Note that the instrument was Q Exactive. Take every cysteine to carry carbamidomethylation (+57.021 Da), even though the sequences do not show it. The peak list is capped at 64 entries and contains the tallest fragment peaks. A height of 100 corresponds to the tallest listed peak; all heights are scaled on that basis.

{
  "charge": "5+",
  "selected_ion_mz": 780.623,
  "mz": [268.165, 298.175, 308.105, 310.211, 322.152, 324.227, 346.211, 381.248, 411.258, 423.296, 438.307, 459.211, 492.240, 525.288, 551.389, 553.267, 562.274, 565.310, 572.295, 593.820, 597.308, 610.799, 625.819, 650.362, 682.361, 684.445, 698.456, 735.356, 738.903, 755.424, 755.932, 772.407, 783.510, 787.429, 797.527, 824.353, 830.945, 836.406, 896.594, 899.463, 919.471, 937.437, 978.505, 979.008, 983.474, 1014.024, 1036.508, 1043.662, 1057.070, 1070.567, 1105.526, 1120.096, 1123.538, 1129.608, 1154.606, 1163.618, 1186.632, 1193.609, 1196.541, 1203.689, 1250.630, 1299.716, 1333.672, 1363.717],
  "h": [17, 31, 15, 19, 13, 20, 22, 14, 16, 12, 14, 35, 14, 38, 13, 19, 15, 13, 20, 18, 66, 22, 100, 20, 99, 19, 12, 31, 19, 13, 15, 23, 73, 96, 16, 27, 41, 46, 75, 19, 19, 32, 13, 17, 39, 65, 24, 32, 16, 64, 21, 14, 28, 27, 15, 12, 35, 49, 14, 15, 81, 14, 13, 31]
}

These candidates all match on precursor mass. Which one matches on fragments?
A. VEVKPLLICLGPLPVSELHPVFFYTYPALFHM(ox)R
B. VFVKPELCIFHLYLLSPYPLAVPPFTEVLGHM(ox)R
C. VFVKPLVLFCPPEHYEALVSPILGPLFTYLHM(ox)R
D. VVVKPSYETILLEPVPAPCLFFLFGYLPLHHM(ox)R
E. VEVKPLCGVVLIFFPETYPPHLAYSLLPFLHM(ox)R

The peptide is VFVKPLVLFCPPEHYEALVSPILGPLFTYLHM(ox)R (C).

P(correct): 99%
Fragment annotation: y10++ = 625.819, y11++ = 682.361, y13++ = 787.429, y10 = 1250.630, b8 = 896.594, b7 = 783.510, y9++ = 597.308, b17++ = 1014.024, b18++ = 1070.567, y9 = 1193.609, y6 = 836.406, y14++ = 830.945, y7 = 983.474, y13+++ = 525.288, y3 = 459.211, y10-CH4SO = 1186.632, b9 = 1043.662, y11 = 1363.717, y5 = 735.356, int. SPI = 298.175, y9-CH4SO = 1129.608, y6-CH4SO = 772.407, b3 = 346.211, y11-CH4SO++ = 650.362, int. PIL = 324.227, y4 = 572.295, int. PLV = 310.211, b6 = 684.445, y12++ = 738.903, y7-CH4SO = 919.471, y23+++ = 899.463, y10-CH4SO++ = 593.820, b16++ iso1 = 979.008, int. LGP = 268.165, int. SPIL = 411.258, int. FC = 308.105, y13-CH4SO++ iso1 = 755.932, b10 = 1203.689, b20-H2O++ = 1154.606, int. VKPL = 438.307, int. PILG = 381.248, y7++ = 492.240, b19++ = 1120.096, y11-CH4SO = 1299.716, y9-CH4SO++ = 565.310, y2 = 322.152, y13-CH4SO++ = 755.424, b16++ = 978.505, b20++ = 1163.618, int. PLVL = 423.296